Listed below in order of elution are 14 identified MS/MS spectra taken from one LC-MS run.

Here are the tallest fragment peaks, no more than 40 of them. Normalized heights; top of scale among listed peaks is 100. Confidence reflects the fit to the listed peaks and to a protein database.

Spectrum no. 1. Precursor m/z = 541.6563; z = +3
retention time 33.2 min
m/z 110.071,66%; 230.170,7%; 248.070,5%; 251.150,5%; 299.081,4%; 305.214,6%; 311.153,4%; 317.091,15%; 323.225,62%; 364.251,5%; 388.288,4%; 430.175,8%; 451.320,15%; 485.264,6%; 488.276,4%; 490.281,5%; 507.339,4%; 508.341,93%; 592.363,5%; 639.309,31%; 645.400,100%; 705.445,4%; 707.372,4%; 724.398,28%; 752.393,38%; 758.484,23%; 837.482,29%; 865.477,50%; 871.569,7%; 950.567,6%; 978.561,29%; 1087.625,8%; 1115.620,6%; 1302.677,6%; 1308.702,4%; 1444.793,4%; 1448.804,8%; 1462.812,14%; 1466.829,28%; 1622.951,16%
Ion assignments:
451.320,y1
508.341,y2
645.400,y3
758.484,y4
871.569,y5
639.309,b3
752.393,b4
865.477,b5
978.561,b6
1115.620,b7
724.398,a4
837.482,a5
950.567,a6
1087.625,a7
1622.951,prec
251.150,int(LH)
110.071,Imm-H
305.214,cleaved tag
Proposed peptide: [+304.2071]-C[+57.0215]SSILLHGK[+304.2071]
Reliability: high, 99%
Precursor mass error: -0.0 ppm
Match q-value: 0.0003

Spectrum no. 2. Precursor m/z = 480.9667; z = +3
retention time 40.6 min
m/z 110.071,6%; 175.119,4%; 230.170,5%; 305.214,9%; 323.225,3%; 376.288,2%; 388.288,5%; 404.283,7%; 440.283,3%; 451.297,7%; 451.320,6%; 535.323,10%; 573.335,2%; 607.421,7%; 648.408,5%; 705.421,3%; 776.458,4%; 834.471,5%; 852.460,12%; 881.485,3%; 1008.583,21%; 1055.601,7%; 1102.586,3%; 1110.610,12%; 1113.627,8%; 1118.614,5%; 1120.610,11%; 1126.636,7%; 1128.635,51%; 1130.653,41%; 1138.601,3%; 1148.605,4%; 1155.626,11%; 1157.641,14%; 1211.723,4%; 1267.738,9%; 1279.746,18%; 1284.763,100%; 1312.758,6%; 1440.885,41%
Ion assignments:
451.320,y1
607.421,y2
404.283,b1
535.323,b2
648.408,b3
834.471,b5
705.421,y3-NH3
776.458,y4-NH3
376.288,a1
1440.885,prec
305.214,cleaved tag
Proposed peptide: [+304.2071]-VMLADRK[+304.2071]
Reliability: fairly high, 90%
Precursor mass error: +0.2 ppm
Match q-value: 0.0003
From protein: Protein kinase C alpha type (Prkca, P05696)
Species: Rattus norvegicus

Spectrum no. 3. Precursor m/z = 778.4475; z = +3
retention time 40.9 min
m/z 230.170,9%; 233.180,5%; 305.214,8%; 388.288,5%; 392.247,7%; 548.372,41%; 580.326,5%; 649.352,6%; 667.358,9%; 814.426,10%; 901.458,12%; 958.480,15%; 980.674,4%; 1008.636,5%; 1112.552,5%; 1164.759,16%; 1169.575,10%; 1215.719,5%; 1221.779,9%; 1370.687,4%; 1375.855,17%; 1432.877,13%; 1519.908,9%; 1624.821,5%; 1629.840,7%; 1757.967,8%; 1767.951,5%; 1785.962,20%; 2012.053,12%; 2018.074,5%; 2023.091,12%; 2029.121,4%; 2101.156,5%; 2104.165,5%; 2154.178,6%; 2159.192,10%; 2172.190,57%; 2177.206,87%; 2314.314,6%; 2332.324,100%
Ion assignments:
548.372,y2
980.674,y3
1164.759,y5
1221.779,y6
1375.855,y8
1432.877,y9
1519.908,y10
392.247,b1
580.326,b3
667.358,b4
814.426,b5
901.458,b6
958.480,b7
1112.552,b9
1169.575,b10
1785.962,b13
649.352,b4-H2O
1767.951,b13-H2O
1757.967,a13
305.214,cleaved tag
Proposed peptide: [+304.2071]-SSTSFSGPGGPSK[+304.2071]PK[+304.2071]
Reliability: high, 99%
Precursor mass error: -0.1 ppm
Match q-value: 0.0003
From protein: Tether containing UBX domain for GLUT4 (Aspscr1, A6HLH6)
Species: Rattus norvegicus

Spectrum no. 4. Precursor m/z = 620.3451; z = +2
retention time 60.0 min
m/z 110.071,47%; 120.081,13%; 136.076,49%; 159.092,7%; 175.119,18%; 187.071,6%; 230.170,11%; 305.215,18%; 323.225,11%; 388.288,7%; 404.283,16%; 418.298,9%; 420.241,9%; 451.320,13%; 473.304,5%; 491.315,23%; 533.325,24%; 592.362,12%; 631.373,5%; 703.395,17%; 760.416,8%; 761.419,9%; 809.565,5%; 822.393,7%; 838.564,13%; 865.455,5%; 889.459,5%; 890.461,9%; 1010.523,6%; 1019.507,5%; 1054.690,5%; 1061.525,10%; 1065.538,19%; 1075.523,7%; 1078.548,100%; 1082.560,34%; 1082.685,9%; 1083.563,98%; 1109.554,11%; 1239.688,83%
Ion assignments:
175.119,y1
822.393,y6
418.298,b1
865.455,b4
1239.688,prec
159.092,Imm-W
305.215,cleaved tag
Proposed peptide: [+304.2071]-IC[+57.0215]WTVTR
Reliability: fairly high, 90%
Precursor mass error: -0.8 ppm
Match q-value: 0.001

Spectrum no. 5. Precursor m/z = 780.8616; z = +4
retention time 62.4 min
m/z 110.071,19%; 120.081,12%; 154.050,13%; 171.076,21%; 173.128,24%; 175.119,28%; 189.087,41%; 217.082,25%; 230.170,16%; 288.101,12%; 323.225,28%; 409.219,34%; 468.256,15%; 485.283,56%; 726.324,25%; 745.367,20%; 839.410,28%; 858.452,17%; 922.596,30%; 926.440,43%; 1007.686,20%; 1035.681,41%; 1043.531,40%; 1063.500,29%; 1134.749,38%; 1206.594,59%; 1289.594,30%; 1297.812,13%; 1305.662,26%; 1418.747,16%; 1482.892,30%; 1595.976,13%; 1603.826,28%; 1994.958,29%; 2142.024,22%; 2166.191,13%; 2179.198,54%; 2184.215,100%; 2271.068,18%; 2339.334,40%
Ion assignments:
175.119,y1
409.219,y3
726.324,y6
839.410,y7
926.440,y8
1063.500,y9
1289.594,y11
110.071,Imm-H
120.081,Imm-F
Proposed peptide: [+304.2071]-SEQSSMSIEFGQESPEHSLAMDFSR
Reliability: fairly high, 90%
Precursor mass error: +1.2 ppm
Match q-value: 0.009
From protein: Microtubule-associated protein 1B (Map1b, P15205)
Species: Rattus norvegicus

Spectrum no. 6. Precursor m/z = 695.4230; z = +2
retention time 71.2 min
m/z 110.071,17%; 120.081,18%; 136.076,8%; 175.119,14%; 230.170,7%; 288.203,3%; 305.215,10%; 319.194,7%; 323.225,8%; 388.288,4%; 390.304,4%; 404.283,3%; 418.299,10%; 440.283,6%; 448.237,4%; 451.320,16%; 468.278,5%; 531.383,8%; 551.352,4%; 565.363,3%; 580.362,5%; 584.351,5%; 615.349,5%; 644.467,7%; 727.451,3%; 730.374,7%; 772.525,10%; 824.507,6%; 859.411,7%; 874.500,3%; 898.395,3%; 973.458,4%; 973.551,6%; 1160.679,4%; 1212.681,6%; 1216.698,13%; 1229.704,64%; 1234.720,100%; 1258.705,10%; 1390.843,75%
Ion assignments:
175.119,y1
418.299,b1
531.383,b2
644.467,b3
772.525,b4
390.304,a1
305.215,cleaved tag
Proposed peptide: [+304.2071]-LLLQINSER
Reliability: fairly high, 90%
Precursor mass error: +0.2 ppm
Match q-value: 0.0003
From protein: Huntingtin (Htt, P51111)
Species: Rattus norvegicus

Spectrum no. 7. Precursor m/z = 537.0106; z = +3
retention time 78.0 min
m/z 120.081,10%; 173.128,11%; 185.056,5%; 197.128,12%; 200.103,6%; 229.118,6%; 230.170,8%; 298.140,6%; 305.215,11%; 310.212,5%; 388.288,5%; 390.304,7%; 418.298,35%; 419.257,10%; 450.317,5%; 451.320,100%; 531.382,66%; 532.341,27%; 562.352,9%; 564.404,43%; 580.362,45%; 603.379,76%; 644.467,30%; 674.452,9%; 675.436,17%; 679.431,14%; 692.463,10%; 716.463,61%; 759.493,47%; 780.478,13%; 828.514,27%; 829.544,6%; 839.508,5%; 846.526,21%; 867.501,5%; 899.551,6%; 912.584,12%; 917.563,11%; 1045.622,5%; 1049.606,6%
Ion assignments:
451.320,y1
564.404,y2
692.463,y3
418.298,b1
531.382,b2
644.467,b3
759.493,b4
846.526,b5
917.563,b6
1045.622,b7
674.452,y3-H2O
675.436,y3-NH3
828.514,b5-H2O
899.551,b6-H2O
390.304,a1
200.103,int(AQ)
229.118,int(LD)
305.215,cleaved tag
Proposed peptide: [+304.2071]-ILLDSAQLK[+304.2071]
Reliability: high, 99%
Precursor mass error: -0.5 ppm
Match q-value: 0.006
From protein: 1-phosphatidylinositol 3-phosphate 5-kinase (Pikfyve, A0A8I5YBG1)
Species: Rattus norvegicus

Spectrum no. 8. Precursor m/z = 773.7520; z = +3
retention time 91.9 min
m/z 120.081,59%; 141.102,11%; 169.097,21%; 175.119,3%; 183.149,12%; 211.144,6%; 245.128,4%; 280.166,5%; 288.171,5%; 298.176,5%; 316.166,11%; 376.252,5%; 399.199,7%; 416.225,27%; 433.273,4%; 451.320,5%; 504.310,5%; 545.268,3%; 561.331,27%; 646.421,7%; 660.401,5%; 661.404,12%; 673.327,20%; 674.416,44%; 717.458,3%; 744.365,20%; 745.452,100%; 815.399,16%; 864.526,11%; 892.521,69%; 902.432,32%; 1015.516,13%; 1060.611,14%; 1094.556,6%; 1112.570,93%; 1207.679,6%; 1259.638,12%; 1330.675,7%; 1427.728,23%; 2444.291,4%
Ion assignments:
175.119,y1
416.225,y4
545.268,y5
673.327,y7
744.365,y8
815.399,y9
902.432,y10
1015.516,y11
1112.570,y12
1259.638,y13
1330.675,y14
1427.728,y15
376.252,b1
433.273,b2
504.310,b3
561.331,b4
674.416,b5
745.452,b6
892.521,b7
1060.611,b9
1207.679,b10
399.199,y4-NH3
1094.556,y12-H2O
646.421,a5
717.458,a6
864.526,a7
141.102,int(PA-CO)
169.097,int(PA)
183.149,int(PL-CO)
211.144,int(PL)
245.128,int(FP)
280.166,int(PLS-H2O)
298.176,int(PLS)
316.166,int(AFP)
120.081,Imm-F
Proposed peptide: [+304.2071]-AGAGLAFPAFPLSAAGAEPGSR
Reliability: high, 99%
Precursor mass error: -0.1 ppm
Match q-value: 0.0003
From protein: D-ribitol-5-phosphate cytidylyltransferase (Crppa, Q5S6T3)
Species: Rattus norvegicus

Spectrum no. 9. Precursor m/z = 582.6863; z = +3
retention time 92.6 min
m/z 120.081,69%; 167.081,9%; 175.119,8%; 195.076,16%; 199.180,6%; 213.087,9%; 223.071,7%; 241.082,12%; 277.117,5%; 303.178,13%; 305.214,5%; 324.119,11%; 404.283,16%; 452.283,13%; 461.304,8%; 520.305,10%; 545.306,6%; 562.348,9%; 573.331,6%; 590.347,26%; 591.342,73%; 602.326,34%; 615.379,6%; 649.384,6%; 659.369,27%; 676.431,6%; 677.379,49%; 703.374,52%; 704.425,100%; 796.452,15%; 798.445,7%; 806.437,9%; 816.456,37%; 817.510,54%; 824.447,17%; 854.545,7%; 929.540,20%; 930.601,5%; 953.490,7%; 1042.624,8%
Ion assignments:
175.119,y1
303.178,y2
545.306,y4
602.326,y5
703.374,y6
816.456,y7
929.540,y8
1042.624,y9
520.305,b3
591.342,b4
704.425,b5
817.510,b6
930.601,b7
798.445,y7-H2O
573.331,b4-H2O
676.431,a5
305.214,cleaved tag
Proposed peptide: [+304.2071]-GGTAILLLTGLEQR
Reliability: high, 99%
Precursor mass error: -0.1 ppm
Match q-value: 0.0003
From protein: Calmodulin-binding transcription activator 2 (Camta2, A6HG91)
Species: Rattus norvegicus

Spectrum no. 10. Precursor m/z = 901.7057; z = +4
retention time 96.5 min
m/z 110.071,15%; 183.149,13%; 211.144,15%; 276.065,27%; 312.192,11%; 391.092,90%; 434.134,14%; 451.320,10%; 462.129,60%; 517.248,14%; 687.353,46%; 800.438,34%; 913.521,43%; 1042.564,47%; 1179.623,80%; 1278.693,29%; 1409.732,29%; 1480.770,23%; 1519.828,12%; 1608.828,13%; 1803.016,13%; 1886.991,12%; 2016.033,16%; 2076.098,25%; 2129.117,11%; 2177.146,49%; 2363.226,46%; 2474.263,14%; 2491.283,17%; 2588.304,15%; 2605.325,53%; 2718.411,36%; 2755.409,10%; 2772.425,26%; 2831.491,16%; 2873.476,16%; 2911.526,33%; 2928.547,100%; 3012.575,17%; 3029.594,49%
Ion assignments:
517.248,y4
687.353,y6
800.438,y7
913.521,y8
1042.564,y9
1179.623,y10
1278.693,y11
1409.732,y12
1480.770,y13
1608.828,y14
312.192,int(ITP)
110.071,Imm-H
Proposed peptide: [+304.2071]-C[+57.0215]DDAITPLLNQWTYQAMVHELLGINNNR
Reliability: fairly high, 90%
Precursor mass error: +0.1 ppm
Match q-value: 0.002
From protein: Vacuolar protein sorting-associated protein 45 (Vps45, O08700)
Species: Rattus norvegicus

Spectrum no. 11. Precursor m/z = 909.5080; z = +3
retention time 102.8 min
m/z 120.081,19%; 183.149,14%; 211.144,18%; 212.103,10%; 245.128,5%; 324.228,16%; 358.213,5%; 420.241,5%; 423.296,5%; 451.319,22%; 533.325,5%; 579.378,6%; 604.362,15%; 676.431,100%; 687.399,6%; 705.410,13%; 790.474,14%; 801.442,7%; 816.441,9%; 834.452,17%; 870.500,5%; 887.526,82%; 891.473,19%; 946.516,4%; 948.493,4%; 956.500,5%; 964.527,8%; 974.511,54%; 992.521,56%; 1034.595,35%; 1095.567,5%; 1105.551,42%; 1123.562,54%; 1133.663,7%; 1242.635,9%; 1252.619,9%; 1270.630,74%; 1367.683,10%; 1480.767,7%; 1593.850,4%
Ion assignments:
451.319,y1
579.378,y2
676.431,y3
790.474,y4
887.526,y5
1034.595,y6
1133.663,y7
420.241,b1
533.325,b2
604.362,b3
705.410,b4
834.452,b5
891.473,b6
992.521,b7
1123.562,b8
1270.630,b9
1367.683,b10
1480.767,b11
1593.850,b12
870.500,y5-NH3
687.399,b4-H2O
816.441,b5-H2O
974.511,b7-H2O
1105.551,b8-H2O
1252.619,b9-H2O
964.527,a7
1095.567,a8
1242.635,a9
183.149,int(PL-CO)
211.144,int(PL)
212.103,int(PN)
245.128,int(FP)
324.228,int(PLL)
358.213,int(FPL)
423.296,int(PLLV)
120.081,Imm-F
Proposed peptide: [+304.2071]-DLATEGTMFPLLVFPNPQK[+304.2071]
Reliability: high, 99%
Precursor mass error: +0.4 ppm
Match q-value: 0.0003

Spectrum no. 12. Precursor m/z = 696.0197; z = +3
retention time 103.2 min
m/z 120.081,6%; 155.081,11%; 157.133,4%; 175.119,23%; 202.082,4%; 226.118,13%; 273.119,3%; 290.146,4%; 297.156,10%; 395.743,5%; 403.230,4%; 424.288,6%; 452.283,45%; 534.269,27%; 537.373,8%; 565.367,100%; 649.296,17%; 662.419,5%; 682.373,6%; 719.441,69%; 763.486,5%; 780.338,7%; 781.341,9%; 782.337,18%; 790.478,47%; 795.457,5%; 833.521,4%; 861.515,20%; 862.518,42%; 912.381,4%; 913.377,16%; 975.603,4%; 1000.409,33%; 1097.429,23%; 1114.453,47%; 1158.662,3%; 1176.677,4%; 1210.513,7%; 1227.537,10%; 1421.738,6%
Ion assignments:
175.119,y1
290.146,y2
403.230,y3
534.269,y4
649.296,y5
780.338,y6
452.283,b1
565.367,b2
662.419,b3
719.441,b4
790.478,b5
861.515,b6
273.119,y2-NH3
424.288,a1
537.373,a2
833.521,a6
155.081,int(PG)
202.082,int(NS)
226.118,int(PGA)
297.156,int(PGAA)
120.081,Imm-F
Proposed peptide: [+304.2071]-FIPGAALNSMMDMLDR
Reliability: high, 99%
Precursor mass error: -0.4 ppm
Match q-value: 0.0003
From protein: Isoleucine--tRNA ligase, mitochondrial (Iars2, A0A0G2K261)
Species: Rattus norvegicus

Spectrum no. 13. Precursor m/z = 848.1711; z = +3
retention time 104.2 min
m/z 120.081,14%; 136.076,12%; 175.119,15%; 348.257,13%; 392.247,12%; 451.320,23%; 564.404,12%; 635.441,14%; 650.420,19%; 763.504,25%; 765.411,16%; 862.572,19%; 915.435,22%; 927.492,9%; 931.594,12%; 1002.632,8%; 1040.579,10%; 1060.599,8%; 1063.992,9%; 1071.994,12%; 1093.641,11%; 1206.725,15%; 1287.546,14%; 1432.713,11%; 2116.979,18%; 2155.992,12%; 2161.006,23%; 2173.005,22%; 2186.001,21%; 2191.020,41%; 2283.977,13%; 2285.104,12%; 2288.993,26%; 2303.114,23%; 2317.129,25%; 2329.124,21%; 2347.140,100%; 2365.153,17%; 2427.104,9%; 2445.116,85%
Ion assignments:
451.320,y1
564.404,y2
635.441,y3
650.420,b3
763.504,b4
862.572,b5
1093.641,b7
1206.725,b8
120.081,Imm-F
Proposed peptide: [+304.2071]-VFVIVC[+57.0215]ALPATVSM[+15.9949]VALK[+304.2071]
Reliability: fairly high, 90%
Precursor mass error: -0.3 ppm
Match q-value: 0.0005
From protein: Synaptic vesicle glycoprotein 2B (Sv2b, Q63564)
Species: Rattus norvegicus

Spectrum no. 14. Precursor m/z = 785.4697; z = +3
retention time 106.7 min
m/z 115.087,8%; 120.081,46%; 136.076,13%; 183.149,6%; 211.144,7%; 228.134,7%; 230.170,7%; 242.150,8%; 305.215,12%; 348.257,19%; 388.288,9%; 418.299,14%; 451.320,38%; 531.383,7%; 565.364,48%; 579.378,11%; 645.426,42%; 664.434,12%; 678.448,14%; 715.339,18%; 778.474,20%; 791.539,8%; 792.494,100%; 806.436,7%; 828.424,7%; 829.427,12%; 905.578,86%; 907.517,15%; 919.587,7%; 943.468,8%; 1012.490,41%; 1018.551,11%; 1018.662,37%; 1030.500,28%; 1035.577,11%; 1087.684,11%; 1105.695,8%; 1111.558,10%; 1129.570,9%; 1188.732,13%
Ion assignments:
451.320,y1
565.364,y2
664.434,y3
778.474,y4
907.517,y5
1035.577,y6
418.299,b1
531.383,b2
645.426,b3
792.494,b4
905.578,b5
1018.662,b6
1105.695,b7
1018.551,y6-NH3
1087.684,b7-H2O
1188.732,b8-H2O
228.134,int(LN)
242.150,int(LQ)
120.081,Imm-F
305.215,cleaved tag
Proposed peptide: [+304.2071]-ILNFLLSTLQENVNK[+304.2071]
Reliability: high, 99%
Precursor mass error: +0.3 ppm
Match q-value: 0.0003

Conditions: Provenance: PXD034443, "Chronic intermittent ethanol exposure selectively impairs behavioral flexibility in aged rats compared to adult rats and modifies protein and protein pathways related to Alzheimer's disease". The sample under study is from Rattus norvegicus. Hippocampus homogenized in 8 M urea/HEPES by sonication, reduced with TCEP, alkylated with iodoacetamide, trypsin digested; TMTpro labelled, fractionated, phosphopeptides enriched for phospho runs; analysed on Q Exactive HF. The sample: material: hippocampus; time: young adult (8 weeks old at start); tmt mix: ethanol gavage and water gavage rats; fraction: 15. The proteins were cleaved with trypsin. Spectra from Q Exactive HF.